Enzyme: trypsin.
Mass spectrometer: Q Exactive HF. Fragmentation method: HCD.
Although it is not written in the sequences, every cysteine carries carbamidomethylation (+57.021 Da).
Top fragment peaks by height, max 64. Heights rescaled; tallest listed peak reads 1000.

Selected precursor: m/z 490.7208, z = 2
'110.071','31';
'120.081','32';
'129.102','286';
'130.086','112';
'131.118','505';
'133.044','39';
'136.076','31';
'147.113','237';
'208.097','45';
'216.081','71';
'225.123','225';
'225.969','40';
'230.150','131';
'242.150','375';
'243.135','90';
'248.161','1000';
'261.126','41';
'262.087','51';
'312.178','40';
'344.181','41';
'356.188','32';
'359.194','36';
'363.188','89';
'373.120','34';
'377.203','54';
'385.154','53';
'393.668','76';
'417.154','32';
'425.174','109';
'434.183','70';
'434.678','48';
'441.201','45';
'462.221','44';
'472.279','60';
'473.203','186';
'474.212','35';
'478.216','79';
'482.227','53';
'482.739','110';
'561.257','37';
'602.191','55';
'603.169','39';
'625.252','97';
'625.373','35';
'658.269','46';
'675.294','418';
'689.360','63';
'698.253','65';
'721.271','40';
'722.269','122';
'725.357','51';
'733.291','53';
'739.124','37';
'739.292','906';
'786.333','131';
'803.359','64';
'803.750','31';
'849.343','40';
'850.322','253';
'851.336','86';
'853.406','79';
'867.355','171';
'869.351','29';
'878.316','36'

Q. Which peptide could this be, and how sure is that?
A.
* LQNM[Oxidation]DDTK: 99%

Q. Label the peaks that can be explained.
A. y2 = 248.161; y6 = 739.292; y6-64 = 675.294; b2 = 242.150; y1-18 = 129.102; y7-17 = 850.322; y1 = 147.113; b2-17 = 225.123; y7 = 867.355; y2-18 = 230.150; y6-17 = 722.269; y1-17 = 130.086; y7-18^2 = 425.174; y5 = 625.252; y3 = 363.188; y4 = 478.216; y7^2 = 434.183; y7-64 = 803.359; b6 = 733.291; internal NM[Oxidation] = 262.087; y7-18 = 849.343; y5-64 = 561.257; b3 = 356.188